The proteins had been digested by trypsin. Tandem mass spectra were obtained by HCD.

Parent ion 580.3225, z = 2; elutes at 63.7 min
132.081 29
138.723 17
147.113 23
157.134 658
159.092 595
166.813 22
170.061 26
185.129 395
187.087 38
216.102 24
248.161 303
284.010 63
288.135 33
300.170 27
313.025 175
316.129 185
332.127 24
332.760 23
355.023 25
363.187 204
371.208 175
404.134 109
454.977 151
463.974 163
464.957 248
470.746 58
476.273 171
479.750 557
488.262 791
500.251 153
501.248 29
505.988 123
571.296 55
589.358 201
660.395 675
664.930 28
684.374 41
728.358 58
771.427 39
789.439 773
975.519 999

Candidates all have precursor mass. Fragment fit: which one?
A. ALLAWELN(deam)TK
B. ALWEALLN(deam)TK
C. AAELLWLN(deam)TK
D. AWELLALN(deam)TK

B
b and y ions matched to peaks: 8 for A, 13 for B, 5 for C and 7 for D.

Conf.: 99%
Ions assigned: 975.519 y8, 488.262 y8^2, 789.439 y7, 660.395 y6, 157.134 a2, 159.092 Imm-W, 479.750 y8-NH3^2, 185.129 b2, 248.161 y2, 363.187 y3, 589.358 y5, 316.129 internal-WE, 371.208 b3, 476.273 y4, 500.251 b4, 684.374 b6, 771.427 y7-H2O, 288.135 internal-WE-CO, 300.170 internal-LW, 147.113 y1